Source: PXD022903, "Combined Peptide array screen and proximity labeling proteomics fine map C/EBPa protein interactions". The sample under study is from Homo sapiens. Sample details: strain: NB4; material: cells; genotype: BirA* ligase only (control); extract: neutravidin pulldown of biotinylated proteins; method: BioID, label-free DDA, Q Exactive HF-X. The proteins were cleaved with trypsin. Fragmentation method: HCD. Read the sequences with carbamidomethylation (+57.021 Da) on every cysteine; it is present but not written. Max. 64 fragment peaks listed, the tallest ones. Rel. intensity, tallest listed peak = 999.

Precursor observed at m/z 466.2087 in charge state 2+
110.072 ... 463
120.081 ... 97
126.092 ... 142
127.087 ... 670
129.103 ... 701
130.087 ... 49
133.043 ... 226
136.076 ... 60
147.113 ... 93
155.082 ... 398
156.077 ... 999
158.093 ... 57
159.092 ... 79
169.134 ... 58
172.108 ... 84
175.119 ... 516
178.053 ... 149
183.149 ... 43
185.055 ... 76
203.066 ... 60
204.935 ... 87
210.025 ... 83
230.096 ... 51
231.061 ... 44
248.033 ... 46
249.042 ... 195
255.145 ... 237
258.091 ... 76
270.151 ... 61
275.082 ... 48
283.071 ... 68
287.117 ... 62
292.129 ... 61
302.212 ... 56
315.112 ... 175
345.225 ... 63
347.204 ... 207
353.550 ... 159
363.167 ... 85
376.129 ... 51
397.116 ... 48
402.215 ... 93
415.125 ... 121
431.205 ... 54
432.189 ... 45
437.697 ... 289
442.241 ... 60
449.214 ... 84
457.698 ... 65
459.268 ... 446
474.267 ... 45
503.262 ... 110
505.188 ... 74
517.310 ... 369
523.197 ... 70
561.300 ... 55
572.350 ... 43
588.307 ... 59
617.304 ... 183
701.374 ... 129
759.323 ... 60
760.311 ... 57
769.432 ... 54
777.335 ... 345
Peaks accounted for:
110.072,imm. H
120.081,imm. F
127.087,a2
133.043,imm. C(cam)
155.082,b2
156.077,y1
230.096,int(PC-28)
255.145,y2
258.091,int(PC)
275.082,int(CN)
287.117,a3
315.112,b3
363.167,int(NTF)
376.129,int(CNT)
402.215,y3
437.697,y7(2+)
457.698,precursor-17(2+)
503.262,y4
523.197,int(CNTF)
617.304,y5
760.311,y6-17
777.335,y6
Putative IDs:
#1 GPCNTFVH	confident, 99%
Mods: only the fixed ones; Elemental formula: C40H58N12O12S; Theoretical neutral mass: 930.4018 Da; Precursor error: +1.1 ppm; Intensity explained: 49%; Cleavages seen: 7 of 7; Cleavage: one end was not made by the enzyme